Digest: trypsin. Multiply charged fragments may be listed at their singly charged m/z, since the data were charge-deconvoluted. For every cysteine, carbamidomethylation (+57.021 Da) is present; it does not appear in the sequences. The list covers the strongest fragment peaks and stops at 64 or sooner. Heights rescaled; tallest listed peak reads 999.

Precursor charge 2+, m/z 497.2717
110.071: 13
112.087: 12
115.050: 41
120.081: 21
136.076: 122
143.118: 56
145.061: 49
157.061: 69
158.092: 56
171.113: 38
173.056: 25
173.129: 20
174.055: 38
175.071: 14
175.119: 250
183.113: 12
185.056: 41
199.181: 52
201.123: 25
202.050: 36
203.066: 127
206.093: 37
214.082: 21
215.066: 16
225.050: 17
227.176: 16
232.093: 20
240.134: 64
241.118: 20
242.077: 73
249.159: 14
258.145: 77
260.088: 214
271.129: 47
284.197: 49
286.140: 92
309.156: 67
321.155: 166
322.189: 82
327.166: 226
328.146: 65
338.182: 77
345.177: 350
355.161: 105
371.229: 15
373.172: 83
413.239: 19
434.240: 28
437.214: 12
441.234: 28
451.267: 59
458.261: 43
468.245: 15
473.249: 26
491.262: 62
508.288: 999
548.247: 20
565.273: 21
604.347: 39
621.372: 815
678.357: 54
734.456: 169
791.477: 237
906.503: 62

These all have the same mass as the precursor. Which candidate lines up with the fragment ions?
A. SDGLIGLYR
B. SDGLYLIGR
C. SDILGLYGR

Which one? A, SDGLIGLYR. Series b and y, matched ions: 11 for A, 8 for B and 5 for C.

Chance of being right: 99%
Identified fragments: y4 = 508.288, y5 = 621.372, a4 = 345.177, y1 = 175.119, y7 = 791.477, b3 = 260.088, y6 = 734.456, y2-NH3 = 321.155, b2 = 203.066, imm(Y) = 136.076, b4-H2O = 355.161, int(DGL) = 286.140, b4 = 373.172, y2 = 338.182, b3-H2O = 242.077, y8 = 906.503, y4-NH3 = 491.262, y3 = 451.267, int(GL-CO) = 143.118, y1-NH3 = 158.092, int(LI-CO) = 199.181, int(DG-CO) = 145.061, int(GLI) = 284.197, b2-H2O = 185.056, y5-NH3 = 604.347, int(GL) = 171.113, y3-NH3 = 434.240, int(DG) = 173.056, a3 = 232.093, int(LI) = 227.176, b5-H2O = 468.245, a2 = 175.071, imm(R-NH3) = 112.087